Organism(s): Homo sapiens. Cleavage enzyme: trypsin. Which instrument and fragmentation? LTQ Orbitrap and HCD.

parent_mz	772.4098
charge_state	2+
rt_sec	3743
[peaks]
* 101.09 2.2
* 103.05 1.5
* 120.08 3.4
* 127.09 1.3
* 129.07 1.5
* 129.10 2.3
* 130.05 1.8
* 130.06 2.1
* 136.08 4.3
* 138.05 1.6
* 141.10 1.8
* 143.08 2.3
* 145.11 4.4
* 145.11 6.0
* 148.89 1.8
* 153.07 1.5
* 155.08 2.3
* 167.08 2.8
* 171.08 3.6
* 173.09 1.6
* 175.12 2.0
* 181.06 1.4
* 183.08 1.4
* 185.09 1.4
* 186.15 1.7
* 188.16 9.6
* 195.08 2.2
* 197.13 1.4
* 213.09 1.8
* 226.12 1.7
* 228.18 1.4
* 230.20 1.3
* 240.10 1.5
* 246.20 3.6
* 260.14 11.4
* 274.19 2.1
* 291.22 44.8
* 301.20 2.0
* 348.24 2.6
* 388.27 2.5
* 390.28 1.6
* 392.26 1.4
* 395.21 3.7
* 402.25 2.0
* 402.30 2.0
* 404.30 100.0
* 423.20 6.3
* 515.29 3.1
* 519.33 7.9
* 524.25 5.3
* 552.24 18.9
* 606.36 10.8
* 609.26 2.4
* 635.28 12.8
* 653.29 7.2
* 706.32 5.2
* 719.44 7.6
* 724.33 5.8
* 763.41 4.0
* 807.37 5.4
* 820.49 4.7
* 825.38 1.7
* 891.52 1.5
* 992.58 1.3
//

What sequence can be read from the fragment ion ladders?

The uncharged mass of the precursor at m/z 772.4098 (2+) is 1542.805 Da.

Starting from water plus a proton (19.018), the y series reads from the C-terminus:
y1 291.22: +272.20 = K(+144.10)
y2 404.30: +113.08 = L/I
y3 519.33: +115.03 = D
y4 606.36: +87.03 = S
y5 719.44: +113.08 = L/I
y6 820.49: +101.05 = T
y7 891.52: +71.03 = A
y8 992.58: +101.06 = T
Step from the final y ion to the whole peptide (MH+): 551.23 = a gap (residues unknown)

b ions: N-terminus first, starting mass one proton (1.007):
b1 260.14: +259.13 = D with the terminal +144.10
b2 423.20: +163.06 = Y
b3 552.24: +129.04 = E
b4 653.29: +101.05 = T
b5 724.33: +71.04 = A
b6 825.38: +101.05 = T

With a calculated mass of 1542.802 Da, (itraq4)-DYETATLSDIK(itraq4) is the matched peptide. These steps cannot tell L from I.

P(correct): 99%
Fragment ions: 136.08 (imm(Y)) | 155.08 (int TA-H2O) | 173.09 (int TA) | 260.14 (b1+) | 274.19 (y1-NH3+) | 291.22 (y1+) | 395.21 (a2+) | 404.30 (y2+) | 423.20 (b2+) | 519.33 (y3+) | 524.25 (a3+) | 552.24 (b3+) | 606.36 (y4+) | 635.28 (b4-H2O+) | 653.29 (b4+) | 706.32 (b5-H2O+) | 719.44 (y5+) | 724.33 (b5+) | 763.41 (precursor-H2O++) | 807.37 (b6-H2O+) | 820.49 (y6+) | 825.38 (b6+) | 891.52 (y7+) | 992.58 (y8+)